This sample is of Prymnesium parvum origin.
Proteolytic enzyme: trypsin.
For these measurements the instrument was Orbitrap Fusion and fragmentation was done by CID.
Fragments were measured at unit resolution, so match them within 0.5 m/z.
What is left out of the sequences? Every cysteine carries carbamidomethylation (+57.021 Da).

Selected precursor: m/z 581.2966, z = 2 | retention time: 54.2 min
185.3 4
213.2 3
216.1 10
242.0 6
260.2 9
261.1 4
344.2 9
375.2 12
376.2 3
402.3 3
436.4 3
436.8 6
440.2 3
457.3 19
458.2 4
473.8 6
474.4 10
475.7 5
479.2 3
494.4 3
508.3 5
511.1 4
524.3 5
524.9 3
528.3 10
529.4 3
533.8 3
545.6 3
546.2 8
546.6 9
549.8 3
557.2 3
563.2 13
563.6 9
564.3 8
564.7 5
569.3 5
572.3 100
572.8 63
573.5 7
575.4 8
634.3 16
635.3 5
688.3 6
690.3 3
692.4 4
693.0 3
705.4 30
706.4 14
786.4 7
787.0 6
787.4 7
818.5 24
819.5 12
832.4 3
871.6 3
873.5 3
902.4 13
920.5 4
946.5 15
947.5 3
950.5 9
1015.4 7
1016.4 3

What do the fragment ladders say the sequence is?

Precursor neutral mass is 1160.579 Da (m/z 581.2966, charge state 2+).

y ions, from the C-terminus, starting at water plus a proton (19.018):
y2 260.2: +241.2 = a gap (could be K/Q + L/I, in either order)
y3 375.2: +115.0 = D
y4 474.4: +99.2 = V
y5 634.3: +159.9 = C(+57.02)
y6 705.4: +71.1 = A
y7 818.5: +113.1 = L/I
y8 946.5: +128.0 = K/Q
The whole peptide (MH+) lies 215.1 above the last y ion, matching a gap (could be K/Q + S, or N + T, in either order)

b ladder, read from the N-terminal end, beginning with a proton (1.007):
b2 216.1: +215.1 = a gap (could be K/Q + S, or N + T, in either order)
b3 344.2: +128.1 = K/Q
b4 457.3: +113.1 = L/I
b5 528.3: +71.0 = A
b7 787.4: +259.1 = a gap (could be C(+57.02) + V, or K/Q + M, in either order)
b8 902.4: +115.0 = D
Step from the final b ion to the whole peptide (MH+ - H2O): 241.2 = a gap (could be K/Q + L/I, in either order)

These steps get as far as <215.1>(K/Q)LACVD<241.2>, leaving the gaps open. I and L are not distinguished.

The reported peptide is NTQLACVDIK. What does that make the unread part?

Gap 215.1 -> NT (215.091)
Gap 241.2 -> IK (241.179)
Its calculated mass is 1160.586 Da, and the precursor gives 1160.579.

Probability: 99%
Fragment ions: 216.1 b2, 260.2 y2, 344.2 b3, 375.2 y3, 376.2 y3 isotope, 440.2 b4-NH3, 457.3 b4, 458.2 b4 isotope, 473.8 y8²⁺, 474.4 y4, 524.3 y9²⁺, 528.3 b5, 529.4 b5 isotope, 572.3 p-H2O²⁺, 634.3 y5, 635.3 y5 isotope, 705.4 y6, 706.4 y6 isotope, 787.4 b7, 818.5 y7, 819.5 y7 isotope, 902.4 b8, 946.5 y8, 947.5 y8 isotope